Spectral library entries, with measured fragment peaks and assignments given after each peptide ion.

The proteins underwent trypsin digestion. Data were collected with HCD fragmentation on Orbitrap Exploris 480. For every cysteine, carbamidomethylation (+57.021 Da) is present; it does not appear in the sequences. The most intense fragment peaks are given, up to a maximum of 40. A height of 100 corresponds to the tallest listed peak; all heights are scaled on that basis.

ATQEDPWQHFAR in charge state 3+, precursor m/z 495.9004
#1 m/z = 120.080 | relInt = 100 | id = F immonium
#2 m/z = 127.086 | relInt = 12
#3 m/z = 129.101 | relInt = 58
#4 m/z = 130.086 | relInt = 13
#5 m/z = 136.075 | relInt = 49
#6 m/z = 143.118 | relInt = 17
#7 m/z = 145.097 | relInt = 35 | id = a2
#8 m/z = 147.112 | relInt = 33
#9 m/z = 155.081 | relInt = 18 | id = b2-H2O
#10 m/z = 157.132 | relInt = 28
#11 m/z = 158.092 | relInt = 15 | id = y1-NH3
#12 m/z = 159.076 | relInt = 12
#13 m/z = 159.092 | relInt = 26 | id = W immonium
#14 m/z = 171.113 | relInt = 17
#15 m/z = 173.092 | relInt = 24 | id = b2
#16 m/z = 173.128 | relInt = 20
#17 m/z = 175.118 | relInt = 63 | id = y1
#18 m/z = 177.102 | relInt = 17
#19 m/z = 185.128 | relInt = 14
#20 m/z = 185.164 | relInt = 25
#21 m/z = 187.143 | relInt = 20
#22 m/z = 197.128 | relInt = 12
#23 m/z = 199.180 | relInt = 13
#24 m/z = 201.123 | relInt = 21
#25 m/z = 213.158 | relInt = 14
#26 m/z = 215.139 | relInt = 15
#27 m/z = 226.550 | relInt = 72
#28 m/z = 230.113 | relInt = 13 | id = int. TQ
#29 m/z = 233.164 | relInt = 16
#30 m/z = 393.223 | relInt = 12 | id = y3
#31 m/z = 471.238 | relInt = 61 | id = y7²⁺
#32 m/z = 530.281 | relInt = 44 | id = y4
#33 m/z = 575.312 | relInt = 16
#34 m/z = 640.329 | relInt = 21
#35 m/z = 648.795 | relInt = 13 | id = y10-NH3²⁺
#36 m/z = 658.340 | relInt = 34 | id = y5
#37 m/z = 674.377 | relInt = 14
#38 m/z = 844.417 | relInt = 18 | id = y6
#39 m/z = 879.444 | relInt = 13
#40 m/z = 941.470 | relInt = 30 | id = y7
Reliability: high, 99%

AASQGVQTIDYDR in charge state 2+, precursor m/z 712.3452
#1 m/z = 129.065 | relInt = 10
#2 m/z = 143.081 | relInt = 8 | id = b2
#3 m/z = 174.721 | relInt = 10
#4 m/z = 175.120 | relInt = 12 | id = y1
#5 m/z = 216.097 | relInt = 11
#6 m/z = 226.551 | relInt = 100
#7 m/z = 453.209 | relInt = 7 | id = y3
#8 m/z = 568.229 | relInt = 8 | id = y4
#9 m/z = 782.369 | relInt = 15 | id = y6
#10 m/z = 824.435 | relInt = 9
#11 m/z = 893.413 | relInt = 9 | id = y7-NH3
#12 m/z = 898.470 | relInt = 17
#13 m/z = 910.428 | relInt = 16 | id = y7
#14 m/z = 1009.508 | relInt = 7 | id = y8
#15 m/z = 1066.513 | relInt = 29 | id = y9
#16 m/z = 1107.235 | relInt = 7
#17 m/z = 1165.602 | relInt = 12
Reliability: high, 99%

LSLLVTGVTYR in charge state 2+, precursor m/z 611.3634
#1 m/z = 120.080 | relInt = 98
#2 m/z = 129.065 | relInt = 12
#3 m/z = 129.101 | relInt = 45
#4 m/z = 130.064 | relInt = 13
#5 m/z = 136.075 | relInt = 77 | id = Y immonium
#6 m/z = 143.117 | relInt = 36
#7 m/z = 147.113 | relInt = 20
#8 m/z = 157.133 | relInt = 19
#9 m/z = 159.076 | relInt = 12
#10 m/z = 159.091 | relInt = 32
#11 m/z = 169.133 | relInt = 16
#12 m/z = 171.112 | relInt = 25
#13 m/z = 173.128 | relInt = 31 | id = a2
#14 m/z = 175.119 | relInt = 60 | id = y1
#15 m/z = 183.113 | relInt = 17 | id = b2-H2O
#16 m/z = 185.128 | relInt = 17
#17 m/z = 185.164 | relInt = 21
#18 m/z = 191.117 | relInt = 13
#19 m/z = 197.128 | relInt = 14
#20 m/z = 199.180 | relInt = 14
#21 m/z = 201.122 | relInt = 47 | id = b2
#22 m/z = 213.160 | relInt = 15
#23 m/z = 221.084 | relInt = 17
#24 m/z = 222.085 | relInt = 13
#25 m/z = 226.549 | relInt = 100
#26 m/z = 233.165 | relInt = 18
#27 m/z = 239.094 | relInt = 17
#28 m/z = 270.181 | relInt = 17
#29 m/z = 285.009 | relInt = 13
#30 m/z = 296.197 | relInt = 15 | id = b3-H2O
#31 m/z = 299.062 | relInt = 22
#32 m/z = 300.061 | relInt = 17
#33 m/z = 301.187 | relInt = 29
#34 m/z = 355.068 | relInt = 86
#35 m/z = 356.069 | relInt = 88
#36 m/z = 357.066 | relInt = 30
#37 m/z = 595.316 | relInt = 25 | id = y5
#38 m/z = 696.363 | relInt = 43 | id = y6
#39 m/z = 795.434 | relInt = 55 | id = y7
#40 m/z = 908.508 | relInt = 16 | id = y8
Reliability: high, 99%